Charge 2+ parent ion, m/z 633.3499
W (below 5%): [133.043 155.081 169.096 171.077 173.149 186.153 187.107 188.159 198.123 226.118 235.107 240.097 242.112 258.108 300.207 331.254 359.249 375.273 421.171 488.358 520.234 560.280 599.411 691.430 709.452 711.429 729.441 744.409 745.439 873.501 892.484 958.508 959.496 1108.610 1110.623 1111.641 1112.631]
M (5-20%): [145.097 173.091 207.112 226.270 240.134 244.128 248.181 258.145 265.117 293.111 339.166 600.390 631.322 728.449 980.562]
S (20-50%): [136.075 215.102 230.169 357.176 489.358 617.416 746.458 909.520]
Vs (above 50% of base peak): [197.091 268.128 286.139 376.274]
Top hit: (ac)-ATAAYEQLK(tmt)
Confidence in the match: very high
Chemical formula: C54[13C]4H93N12[15N]O18 | Error: -1.1 ppm | Bonds covered: 7 of 8 | Protein: Phosphatidylinositol-3-phosphatase SAC1 (SACM1L, Q9NTJ5) | Location: 2-10
Fragment ions: 286.139 (b3+), 376.274 (y1+), 268.128 (b3-H2O+), 197.091 (b2-H2O+), 357.176 (b4+), 489.358 (y2+), 215.102 (b2+), 746.458 (y4+), 617.416 (y3+), 230.169 (cleaved tag), 909.520 (y5+), 136.075 (immonium Y), 600.390 (y3-NH3+), 207.112 (AY-CO internal), 173.091 (TA internal), 980.562 (y6+), 728.449 (y4-H2O+), 244.128 (TAA internal), 258.145 (a3+), 293.111 (YE internal), 339.166 (b4-H2O+), 145.097 (TA-CO internal), 265.117 (YE-CO internal), 235.107 (AY internal), 240.097 (EQ-H2O internal), 421.171 (YEQ internal), 155.081 (TA-H2O internal), 258.108 (EQ internal), 520.234 (b5+), 226.118 (TAA-H2O internal), 187.107 (a2+), 359.249 (y1-NH3+)

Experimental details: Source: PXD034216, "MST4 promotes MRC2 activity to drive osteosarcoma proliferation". Origin (species): Homo sapiens. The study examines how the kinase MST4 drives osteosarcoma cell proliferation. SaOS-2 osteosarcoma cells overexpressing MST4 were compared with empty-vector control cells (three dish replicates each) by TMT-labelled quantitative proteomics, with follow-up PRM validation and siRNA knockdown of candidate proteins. Experimental condition: strain: SaOS-2; material: osteosarcoma cells; tmt mix: MST4 overexpression and empty vector control, three replicates each. Digestion enzyme: trypsin. Spectra from Orbitrap Fusion, fragmentation method HCD.